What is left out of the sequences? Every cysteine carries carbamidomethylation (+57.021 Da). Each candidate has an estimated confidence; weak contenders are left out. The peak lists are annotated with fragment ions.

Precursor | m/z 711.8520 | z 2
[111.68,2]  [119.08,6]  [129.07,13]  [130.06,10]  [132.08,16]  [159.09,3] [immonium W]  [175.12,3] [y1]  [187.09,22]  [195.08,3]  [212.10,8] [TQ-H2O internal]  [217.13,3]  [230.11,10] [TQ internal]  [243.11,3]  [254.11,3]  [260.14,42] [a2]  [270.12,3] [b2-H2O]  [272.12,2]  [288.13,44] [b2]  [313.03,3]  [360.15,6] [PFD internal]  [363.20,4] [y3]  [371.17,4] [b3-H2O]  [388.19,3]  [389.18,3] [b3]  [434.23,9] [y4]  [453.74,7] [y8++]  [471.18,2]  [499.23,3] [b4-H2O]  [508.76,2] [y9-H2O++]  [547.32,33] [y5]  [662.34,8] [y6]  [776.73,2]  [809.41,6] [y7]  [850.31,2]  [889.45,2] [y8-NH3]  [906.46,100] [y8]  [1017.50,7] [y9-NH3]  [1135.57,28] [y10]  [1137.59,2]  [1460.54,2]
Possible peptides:
1. TWTQPFDLASTR [very strong]
Mods: none; Formula: C64H95N17O20; Precursor error: -3.1 ppm; Bond coverage: 9 of 11; Source protein: Corticosteroid-binding globulin (SERPINA6, P08185); Residues: 206-217; Taxon: Homo sapiens; Stretches of unproven order: T1-W2, S10-T11

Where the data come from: Material from Homo sapiens was analysed. The data were collected using HCD fragmentation.